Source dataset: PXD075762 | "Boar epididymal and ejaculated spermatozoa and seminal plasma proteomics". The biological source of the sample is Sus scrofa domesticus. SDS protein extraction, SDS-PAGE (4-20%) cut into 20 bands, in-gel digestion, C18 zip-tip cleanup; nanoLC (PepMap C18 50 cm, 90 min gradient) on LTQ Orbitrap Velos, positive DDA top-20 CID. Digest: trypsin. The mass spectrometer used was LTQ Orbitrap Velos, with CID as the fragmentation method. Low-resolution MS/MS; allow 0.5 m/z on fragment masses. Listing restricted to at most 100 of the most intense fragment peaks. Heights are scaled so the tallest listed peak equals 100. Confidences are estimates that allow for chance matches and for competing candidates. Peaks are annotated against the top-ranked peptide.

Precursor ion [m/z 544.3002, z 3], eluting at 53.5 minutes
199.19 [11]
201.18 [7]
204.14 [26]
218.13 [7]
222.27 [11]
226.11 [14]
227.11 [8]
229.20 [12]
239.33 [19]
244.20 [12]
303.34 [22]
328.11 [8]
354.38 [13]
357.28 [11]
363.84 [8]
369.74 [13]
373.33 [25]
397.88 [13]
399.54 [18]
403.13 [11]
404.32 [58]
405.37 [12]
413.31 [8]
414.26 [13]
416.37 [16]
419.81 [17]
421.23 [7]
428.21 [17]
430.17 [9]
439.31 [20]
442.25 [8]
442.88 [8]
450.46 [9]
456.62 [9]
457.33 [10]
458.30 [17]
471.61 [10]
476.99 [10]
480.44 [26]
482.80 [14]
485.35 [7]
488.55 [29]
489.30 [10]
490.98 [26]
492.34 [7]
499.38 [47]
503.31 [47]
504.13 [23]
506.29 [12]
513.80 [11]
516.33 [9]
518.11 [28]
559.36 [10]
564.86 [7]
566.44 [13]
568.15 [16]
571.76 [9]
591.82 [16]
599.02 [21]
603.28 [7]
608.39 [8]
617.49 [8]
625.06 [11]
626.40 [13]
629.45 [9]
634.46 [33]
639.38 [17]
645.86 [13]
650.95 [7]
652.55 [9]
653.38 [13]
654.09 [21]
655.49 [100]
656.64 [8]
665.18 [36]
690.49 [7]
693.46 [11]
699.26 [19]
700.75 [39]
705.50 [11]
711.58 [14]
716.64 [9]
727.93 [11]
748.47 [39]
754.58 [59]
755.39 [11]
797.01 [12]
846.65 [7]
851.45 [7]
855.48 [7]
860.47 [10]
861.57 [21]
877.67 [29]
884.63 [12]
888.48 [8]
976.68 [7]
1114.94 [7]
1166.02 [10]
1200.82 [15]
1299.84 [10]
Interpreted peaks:
655.49 → b(6)
754.58 → b(7)
404.32 → y(4)
499.38 → b(9)++
503.31 → y(5)
748.47 → y(7)
665.18 → b(12)++
634.46 → y(6)
877.67 → y(8)
204.14 → y(2)
303.34 → y(3)
439.31 → y(8)++
244.20 → b(2)
405.37 → y(4) iso1
705.50 → b(13)-H2O++
755.39 → b(7) iso1
457.33 → a(4)
442.25 → b(8)++
656.64 → b(6) iso1
617.49 → y(6)-NH3
976.68 → y(9)
Call: KDQIGLVENMVTVGK
How sure: 99%
PTMs: none
Mass error: +1.7 ppm
Protein match: Adenosine 5'-monophosphoramidase HINT3 (HINT3, A0A8D0JUM2)
Protein's organism: Sus scrofa
Observed mass: 1629.879 Da